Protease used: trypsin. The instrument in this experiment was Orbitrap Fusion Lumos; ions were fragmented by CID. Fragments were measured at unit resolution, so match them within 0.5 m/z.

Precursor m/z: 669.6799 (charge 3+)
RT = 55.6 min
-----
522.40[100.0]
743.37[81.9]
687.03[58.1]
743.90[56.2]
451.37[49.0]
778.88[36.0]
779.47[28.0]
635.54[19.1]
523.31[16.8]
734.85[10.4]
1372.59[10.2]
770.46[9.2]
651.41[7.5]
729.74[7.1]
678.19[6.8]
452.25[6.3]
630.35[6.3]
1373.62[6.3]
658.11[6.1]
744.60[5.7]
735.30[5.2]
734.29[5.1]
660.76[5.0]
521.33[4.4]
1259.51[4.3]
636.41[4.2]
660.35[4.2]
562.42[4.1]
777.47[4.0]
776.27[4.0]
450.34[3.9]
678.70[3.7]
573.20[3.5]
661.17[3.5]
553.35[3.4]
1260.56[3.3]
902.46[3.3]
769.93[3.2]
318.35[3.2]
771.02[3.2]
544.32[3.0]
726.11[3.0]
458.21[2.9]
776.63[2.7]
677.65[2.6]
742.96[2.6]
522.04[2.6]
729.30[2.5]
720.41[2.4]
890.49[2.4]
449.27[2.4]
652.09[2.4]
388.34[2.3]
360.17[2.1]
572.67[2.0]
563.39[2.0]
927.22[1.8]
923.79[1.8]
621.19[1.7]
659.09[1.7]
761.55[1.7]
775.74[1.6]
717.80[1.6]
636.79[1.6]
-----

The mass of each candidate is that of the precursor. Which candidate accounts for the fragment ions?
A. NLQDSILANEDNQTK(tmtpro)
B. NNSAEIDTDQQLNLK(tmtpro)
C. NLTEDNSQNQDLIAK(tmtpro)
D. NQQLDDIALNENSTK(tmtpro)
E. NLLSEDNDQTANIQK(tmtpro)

C. Ion types: b and y; matched: 2 for A, 3 for B, 15 for C, 1 for D and 4 for E.

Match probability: 0.99
Peak labels: 318.35 is y3^2, 451.37 is y1, 452.25 is y1+i, 458.21 is b4, 522.40 is y2, 523.31 is y2+i, 553.35 is y7^2, 573.20 is b5, 630.35 is b11^2, 635.54 is y3, 636.41 is y3+i, 687.03 is b12^2, 743.37 is b13^2, 769.93 is b14-H2O^2, 778.88 is b14^2, 890.49 is y13^2, 902.46 is b8, 1259.51 is b11, 1260.56 is b11+i, 1372.59 is b12, 1373.62 is b12+i